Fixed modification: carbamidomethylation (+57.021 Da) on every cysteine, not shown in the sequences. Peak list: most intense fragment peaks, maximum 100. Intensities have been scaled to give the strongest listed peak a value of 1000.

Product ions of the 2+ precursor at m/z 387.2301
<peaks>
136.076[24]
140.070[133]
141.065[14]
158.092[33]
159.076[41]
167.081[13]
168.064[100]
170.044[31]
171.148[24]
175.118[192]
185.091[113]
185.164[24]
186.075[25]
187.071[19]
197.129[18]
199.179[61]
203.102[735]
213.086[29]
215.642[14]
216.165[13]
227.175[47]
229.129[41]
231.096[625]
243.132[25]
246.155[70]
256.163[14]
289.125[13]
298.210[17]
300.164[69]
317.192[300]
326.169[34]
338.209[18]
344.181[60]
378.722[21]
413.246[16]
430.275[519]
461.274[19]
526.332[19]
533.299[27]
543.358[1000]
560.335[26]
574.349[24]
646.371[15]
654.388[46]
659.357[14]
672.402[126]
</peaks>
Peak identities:
y(1) +R: 175.118
y(2) +A: 246.155
y(3) +A: 317.192
y(4) +L: 430.275
y(4)^2: 215.642
y(5) +L: 543.358
y(6) +E: 672.402
b(2) +TE: 231.096
b(3) +L: 344.181
y(1)-17: 158.092
y(2)-17: 229.129
y(3)-17: 300.164
y(4)-17: 413.246
y(5)-17: 526.332
y(6)-18: 654.388
b(2)-18: 213.086
b(3)-18: 326.169
a(2): 203.102
internal-LL-28: 199.179
internal-LL: 227.175
internal-EL: 243.132
internal-LAA: 256.163
internal-LLA: 298.210
Sequence: TELLAAR (0.90)
Formula: C33H60N10O11; Calculated mass: 772.4443 Da; Share of listed intensity explained: 84%; Bonds covered: 6 of 6

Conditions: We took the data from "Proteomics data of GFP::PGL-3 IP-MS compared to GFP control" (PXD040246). The sample derives from Caenorhabditis elegans. Protein digestion was performed with trypsin. Fragmentation was carried out by HCD, with Orbitrap Exploris 480 as the instrument.